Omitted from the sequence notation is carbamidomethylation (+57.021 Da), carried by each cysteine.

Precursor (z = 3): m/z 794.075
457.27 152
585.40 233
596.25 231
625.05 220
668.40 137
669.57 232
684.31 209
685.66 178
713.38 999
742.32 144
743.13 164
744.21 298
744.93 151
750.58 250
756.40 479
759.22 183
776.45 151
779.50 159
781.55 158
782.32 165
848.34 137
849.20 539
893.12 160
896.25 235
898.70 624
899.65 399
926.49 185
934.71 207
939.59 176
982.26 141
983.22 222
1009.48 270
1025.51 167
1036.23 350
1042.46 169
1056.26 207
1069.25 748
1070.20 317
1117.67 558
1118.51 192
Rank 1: YGFVEPLTFDSVVELVQFYK, probability 0.90
Calculated monoisotopic mass: 2379.2039 Da
Explained intensity: 31%
Order taken from the database: Y1-E5, P6-V12, E14-L15
Fragment matches: 457.27 [y3 +FYK]; 684.31 [y5 +VQ]; 926.49 [y7 +EL]; 1025.51 [y8 +V]; 893.12 [y15++]; 596.25 [b5]; 849.20 [b15++]; 898.70 [b16++ +V]; 1036.23 [b18++ +QF]; 1117.67 [b19++ +Y]; 585.40 [y4 or b10++]

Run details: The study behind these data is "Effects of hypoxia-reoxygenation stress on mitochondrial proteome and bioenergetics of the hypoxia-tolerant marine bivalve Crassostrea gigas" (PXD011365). This sample is of Magallana gigas origin. The sample: material: gill mitochondria; extract: phosphoprotein-enriched mitochondrial proteins. The digestion used trypsin. The fragment scans are low resolution (about ±0.5 m/z).